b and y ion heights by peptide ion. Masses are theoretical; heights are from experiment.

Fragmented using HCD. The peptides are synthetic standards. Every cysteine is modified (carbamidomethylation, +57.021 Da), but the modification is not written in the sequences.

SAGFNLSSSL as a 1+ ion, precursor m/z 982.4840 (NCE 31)
159.076 13 b2
216.098 23 b3
219.134 31 y2
306.166 23 y3
363.166 86 b4
477.209 100 b5
590.293 37 b6
677.325 32 b7
851.389 23 b9

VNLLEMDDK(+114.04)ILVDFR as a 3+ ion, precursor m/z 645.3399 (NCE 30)
175.119 9 y1
214.119 87 b2
322.187 82 y2
327.203 38 b3
437.214 53 y3
440.287 6 b4
502.798 8 y7^2+
536.283 58 y4
560.311 5 y8^2+
569.329 3 b5
617.825 6 y9^2+
649.367 100 y5
683.345 25 y10^2+
700.370 4 b6
747.867 27 y11^2+
762.451 43 y6
804.409 40 y12^2+
860.951 35 y13^2+
917.972 17 y14^2+
930.424 4 b8
1004.589 8 y7
1119.616 9 y8
1172.562 9 b9
1234.643 13 y9
1285.646 4 b10
1365.683 11 y10
1494.726 8 y11

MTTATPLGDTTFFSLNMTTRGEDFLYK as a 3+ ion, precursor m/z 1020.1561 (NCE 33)
147.113 51 y1
233.095 48 b2
310.176 100 y2
334.143 19 b3
405.180 27 b4
423.260 24 y3
506.228 18 b5
570.329 51 y4
685.356 11 y5
837.911 12 y14^2+
871.420 18 y7
911.446 20 y15^2+
984.980 8 y16^2+
1027.521 11 y8
1035.504 13 y17^2+
1086.027 19 y18^2+
1128.568 12 y9
1143.541 12 y19^2+
1172.052 41 y20^2+
1228.594 12 y21^2+
1229.616 39 y10
1277.120 64 y22^2+
1327.644 11 y23^2+
1360.657 18 y11
1474.699 27 y12
1587.784 19 y13
1674.816 30 y14
1821.884 25 y15
1968.952 11 y16

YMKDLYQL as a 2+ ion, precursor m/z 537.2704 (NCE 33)
132.102 65 y1
260.160 19 y2
295.111 14 b2
407.694 8 b6^2+
423.206 10 b3
538.233 44 b4
651.317 100 b5
779.430 48 y6
814.380 67 b6
910.470 12 y7
942.439 11 b7

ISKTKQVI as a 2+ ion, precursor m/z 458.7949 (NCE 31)
132.102 36 y1
201.123 32 b2
231.170 24 y2
329.218 7 b3
343.713 14 b6^2+
358.737 24 y6^2+
359.229 15 y3
393.248 40 b7^2+
402.253 62 y7^2+
430.266 9 b4
487.324 19 y4
558.361 14 b5
588.372 39 y5
686.420 20 b6
716.466 55 y6
785.488 31 b7
803.499 100 y7

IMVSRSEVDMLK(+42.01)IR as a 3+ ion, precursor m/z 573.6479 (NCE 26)
175.119 2 y1
245.132 12 b2
288.203 3 y2
458.309 8 y3
509.255 3 b9^2+
571.393 9 y4
688.372 17 y11^2+
702.433 7 y5
737.906 100 y12^2+
803.426 46 y13^2+
817.460 7 y6
902.476 3 b8
1017.503 5 b9
1148.544 2 b10

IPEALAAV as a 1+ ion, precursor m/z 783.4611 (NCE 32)
189.123 4 y2
211.144 15 b2
260.160 1 y3
340.187 22 b3
373.245 2 y4
411.224 100 b4
444.282 2 y5
524.308 30 b5
595.345 27 b6
666.382 12 b7
670.377 12 y7

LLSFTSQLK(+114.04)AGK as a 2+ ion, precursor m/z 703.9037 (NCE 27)
147.113 7 y1
204.134 16 y2
227.175 39 b2
275.171 24 y3
314.207 18 b3
473.769 10 y8^2+
517.309 24 y4
547.304 9 y9^2+
562.324 4 b5
590.820 51 y10^2+
630.393 16 y5
647.362 14 y11^2+
758.452 15 y6
777.414 3 b7
845.484 47 y7
890.498 5 b8
946.532 61 y8
1093.600 28 y9
1132.636 7 b9
1180.632 100 y10
1203.673 5 b10
1260.695 2 b11
1293.716 3 y11

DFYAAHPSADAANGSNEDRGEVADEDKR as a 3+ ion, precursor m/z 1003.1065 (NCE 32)
175.119 25 y1
263.103 11 b2
303.214 100 y2
418.241 4 y3
426.166 21 b3
497.203 22 b4
547.283 16 y4
568.240 16 b5
587.794 8 y10^2+
645.308 3 y11^2+
705.299 33 b6
802.352 1 b7
832.416 3 y7
838.877 1 y15^2+
895.899 1 y16^2+
966.936 19 y18^2+
1018.480 3 y9
1024.449 3 y19^2+
1059.968 3 y20^2+
1075.448 4 b10
1103.484 7 y21^2+
1152.010 88 y22^2+
1174.581 3 y10
1220.540 12 y23^2+
1231.018 3 b24^2+
1256.058 5 y24^2+
1291.577 3 y25^2+
1353.053 8 b26^2+

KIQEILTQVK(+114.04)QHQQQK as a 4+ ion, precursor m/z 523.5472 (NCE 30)
147.113 9 y1
242.186 2 b2
250.147 2 b4^2+
275.171 3 y2
370.245 4 b3
403.230 3 y3
413.755 6 b7^2+
422.562 2 y9^3+
456.244 9 y10^3+
499.287 32 b4
519.776 27 y7^2+
531.289 6 y4
569.310 44 y8^2+
612.372 67 b5
633.339 28 y9^2+
668.347 8 y5
683.863 100 y10^2+
725.456 21 b6
740.405 22 y11^2+
796.406 7 y6
826.503 3 b7
1038.544 5 y7
1137.612 4 y8

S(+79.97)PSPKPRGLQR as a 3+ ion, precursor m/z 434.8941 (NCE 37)
175.119 28 y1
265.058 2 b2
303.178 4 y2
363.722 70 y6^2+
427.770 12 y7^2+
473.283 10 y4
476.296 100 y8^2+
519.812 11 y9^2+
568.338 3 y10^2+
726.437 2 y6

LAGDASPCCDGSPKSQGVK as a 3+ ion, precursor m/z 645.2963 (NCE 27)
147.113 2 y1
185.128 24 b2
242.150 3 b3
303.203 2 y3
357.177 6 b4
372.224 2 y7^2+
428.214 3 b5
444.251 2 y9^2+
518.293 3 y5
661.795 5 y12^2+
710.321 100 y13^2+
743.441 7 y7
753.837 46 y14^2+
789.356 27 y15^2+
846.869 9 y16^2+
875.380 87 y17^2+
887.495 7 y9
910.899 37 y18^2+
1002.521 4 y10
1162.552 4 y11
1322.583 2 y12
1419.635 8 y13